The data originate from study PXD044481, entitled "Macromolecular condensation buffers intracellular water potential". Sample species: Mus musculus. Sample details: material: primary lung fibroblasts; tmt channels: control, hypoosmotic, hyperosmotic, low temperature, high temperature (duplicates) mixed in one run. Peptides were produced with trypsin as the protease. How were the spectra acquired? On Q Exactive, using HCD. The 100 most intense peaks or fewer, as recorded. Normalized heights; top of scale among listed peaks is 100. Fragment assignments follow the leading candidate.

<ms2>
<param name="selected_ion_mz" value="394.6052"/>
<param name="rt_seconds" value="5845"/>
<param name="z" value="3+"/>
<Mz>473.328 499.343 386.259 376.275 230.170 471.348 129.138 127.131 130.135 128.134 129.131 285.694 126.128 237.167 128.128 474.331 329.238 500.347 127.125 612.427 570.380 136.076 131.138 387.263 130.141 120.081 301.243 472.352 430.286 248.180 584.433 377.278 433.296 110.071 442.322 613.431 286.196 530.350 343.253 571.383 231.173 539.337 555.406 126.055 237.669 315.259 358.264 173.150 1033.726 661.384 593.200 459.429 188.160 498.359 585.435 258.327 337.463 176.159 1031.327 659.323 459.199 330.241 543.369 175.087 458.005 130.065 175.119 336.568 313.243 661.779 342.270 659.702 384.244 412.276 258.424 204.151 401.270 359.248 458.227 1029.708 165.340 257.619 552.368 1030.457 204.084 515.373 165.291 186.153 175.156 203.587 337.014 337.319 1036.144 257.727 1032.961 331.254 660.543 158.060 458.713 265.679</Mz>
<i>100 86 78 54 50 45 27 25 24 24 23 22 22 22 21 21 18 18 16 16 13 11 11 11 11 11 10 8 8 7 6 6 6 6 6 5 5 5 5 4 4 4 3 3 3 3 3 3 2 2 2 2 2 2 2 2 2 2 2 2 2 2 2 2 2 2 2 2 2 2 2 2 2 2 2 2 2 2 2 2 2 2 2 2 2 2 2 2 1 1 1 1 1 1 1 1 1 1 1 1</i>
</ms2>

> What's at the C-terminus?
Lysine, i.e. K.

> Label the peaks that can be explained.
126.128 is reporter, 127.125 is reporter, 127.131 is reporter, 128.128 is reporter, 128.134 is reporter, 129.131 is reporter, 129.138 is reporter, 130.135 is reporter, 130.141 is reporter, 131.138 is reporter, 230.170 is intact tag, 231.173 is intact tag+i, 237.167 is y2^2, 237.669 is y2^2+i, 285.694 is y3^2, 286.196 is y3^2+i, 301.243 is a1, 329.238 is b1, 330.241 is b1+i, 358.264 is a2, 359.248 is y1-NH3, 376.275 is y1, 377.278 is y1+i, 386.259 is b2, 387.263 is b2+i, 471.348 is a3, 472.352 is a3+i, 473.328 is y2, 474.331 is y2+i, 499.343 is b3, 500.347 is b3+i, 552.368 is y3-H2O, 570.380 is y3, 571.383 is y3+i, 584.433 is a4, 585.435 is a4+i, 612.427 is b4, 613.431 is b4+i

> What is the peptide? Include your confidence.
[TMT6plex]-VGIIPPK[TMT6plex] (high, 95%)

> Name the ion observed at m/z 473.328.
Assignment for m/z 473.328: y2, i.e. the last 2 residues (PK), charge 1+.

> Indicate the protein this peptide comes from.
26S proteasome regulatory subunit 10B (Psmc6, P62334), residues 162 to 168.

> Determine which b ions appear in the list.
b1, b2, b3 and b4.